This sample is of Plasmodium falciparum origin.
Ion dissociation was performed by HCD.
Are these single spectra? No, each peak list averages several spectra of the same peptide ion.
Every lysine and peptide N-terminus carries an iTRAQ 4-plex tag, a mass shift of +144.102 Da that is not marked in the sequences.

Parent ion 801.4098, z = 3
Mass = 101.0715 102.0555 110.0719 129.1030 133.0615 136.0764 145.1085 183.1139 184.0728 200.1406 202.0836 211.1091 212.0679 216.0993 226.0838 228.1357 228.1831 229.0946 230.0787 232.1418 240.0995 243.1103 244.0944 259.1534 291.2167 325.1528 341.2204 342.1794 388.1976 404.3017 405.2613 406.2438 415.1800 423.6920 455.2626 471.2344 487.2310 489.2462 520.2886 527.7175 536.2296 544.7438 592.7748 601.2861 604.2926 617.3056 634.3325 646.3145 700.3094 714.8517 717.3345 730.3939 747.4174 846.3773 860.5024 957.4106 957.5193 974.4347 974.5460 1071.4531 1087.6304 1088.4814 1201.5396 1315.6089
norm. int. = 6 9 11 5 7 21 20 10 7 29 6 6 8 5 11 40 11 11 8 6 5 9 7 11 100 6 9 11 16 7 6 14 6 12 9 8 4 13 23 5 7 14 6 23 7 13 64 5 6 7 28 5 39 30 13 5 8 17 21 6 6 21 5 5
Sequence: NETNNEQNLNINLINNDK
Probability correct: 0.99
Mods: only the fixed ones
Formula: C93[13C]6H164N30[15N]2O37
Theoretical neutral mass: 2401.2077 Da
Explained intensity: 74%
Protein match: Plasmepsin IX (PMIX, Q8ILG2)
Position in protein: 198-215
Taxon: Plasmodium falciparum
Order taken from the database: L9-N10
Matched peaks: y1 +K 291.2167, y2 +D 406.2438, y3 +N 520.2886, y4 +N 634.3325, y5 +I 747.4174, y6 +L 860.5024, y7 +N 974.5460, y8 +I 1087.6304, b1 +N 259.1534, b2 +E 388.1976, b3 +T 489.2462, b5 +NN 717.3345, b6 +E 846.3773, b7 +Q 974.4347, b8 +N 1088.4814, b10 +LN 1315.6089, y4-NH3 617.3056, y5-NH3 730.3939, b3-H2O 471.2344, b5-NH3 700.3094, b7-NH3 957.4106, b8-NH3 1071.4531, internal-NL-CO 200.1406, internal-ND-CO 202.0836, internal-TN 216.0993, internal-NE-H2O 226.0838, internal-NL 228.1357, internal-NN 229.0946, internal-ND 230.0787, internal-QN 243.1103, internal-NE 244.0944, internal-LNI 341.2204, internal-NLN 342.1794, internal-NLNI 455.2626, imm(Q) 101.0715, imm(E) 102.0555, whole tag 145.1085